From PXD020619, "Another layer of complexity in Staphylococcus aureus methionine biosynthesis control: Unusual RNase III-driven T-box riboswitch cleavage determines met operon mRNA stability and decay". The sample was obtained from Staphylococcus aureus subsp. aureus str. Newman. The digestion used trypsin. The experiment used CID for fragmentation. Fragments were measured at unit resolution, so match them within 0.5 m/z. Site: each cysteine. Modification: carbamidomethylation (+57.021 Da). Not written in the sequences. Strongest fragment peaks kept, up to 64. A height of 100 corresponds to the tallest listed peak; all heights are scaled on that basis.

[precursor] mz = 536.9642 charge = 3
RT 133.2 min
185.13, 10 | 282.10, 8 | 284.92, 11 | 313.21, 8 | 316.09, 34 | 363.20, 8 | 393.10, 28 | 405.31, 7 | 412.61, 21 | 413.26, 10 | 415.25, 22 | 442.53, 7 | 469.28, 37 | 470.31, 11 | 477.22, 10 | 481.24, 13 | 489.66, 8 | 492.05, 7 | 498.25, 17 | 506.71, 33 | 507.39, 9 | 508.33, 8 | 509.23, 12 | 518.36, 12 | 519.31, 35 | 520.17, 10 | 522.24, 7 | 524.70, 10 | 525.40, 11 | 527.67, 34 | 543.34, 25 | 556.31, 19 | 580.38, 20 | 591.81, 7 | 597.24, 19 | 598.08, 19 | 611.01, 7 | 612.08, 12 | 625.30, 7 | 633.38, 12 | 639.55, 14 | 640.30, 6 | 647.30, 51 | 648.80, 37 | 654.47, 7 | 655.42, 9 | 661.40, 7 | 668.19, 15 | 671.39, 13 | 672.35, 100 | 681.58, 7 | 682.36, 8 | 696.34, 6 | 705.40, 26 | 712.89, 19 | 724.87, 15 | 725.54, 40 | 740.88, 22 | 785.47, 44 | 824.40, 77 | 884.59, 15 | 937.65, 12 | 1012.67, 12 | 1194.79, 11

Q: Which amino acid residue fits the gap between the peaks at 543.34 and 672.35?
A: With a residue mass of 129.04, glutamate (E) matches the gap of 129.01.

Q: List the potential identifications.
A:
  GAALNAVQVLEQVMR[Label:13C(6)15N(4)] (firm)

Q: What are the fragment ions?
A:
185.13 y_1 +R[Label:13C(6)15N(4)]
316.09 y_2 +M
415.25 y_3 +V
543.34 y_4 +Q
672.35 y_5 +E
785.47 y_6 +L
884.59 y_7 +V
1012.67 y_8 +Q
506.71 y_8^2
556.31 y_9^2 +V
591.81 y_10^2 +A
648.80 y_11^2 +N
705.40 y_12^2 +L
740.88 y_13^2 +A
313.21 b_4
498.25 b_6 +NA
597.24 b_7 +V
725.54 b_8 +Q
363.20 b_8^2
824.40 b_9 +V
412.61 b_9^2
937.65 b_10 +L
469.28 b_10^2
1194.79 b_12 +EQ
598.08 b_12^2
647.30 b_13^2 +V
712.89 b_14^2 +M
654.47 y_5-18
655.42 y_5-17
696.34 y_12-18^2
481.24 b_6-17

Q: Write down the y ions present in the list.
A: y1, y2, y3, y4, y5, y6, y7, y8, y9, y10, y11, y12 and y13.

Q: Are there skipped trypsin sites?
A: None.

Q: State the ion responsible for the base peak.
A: At m/z 672.35: y_5, corresponding to the last 5 residues (EQVMR), charge 1+.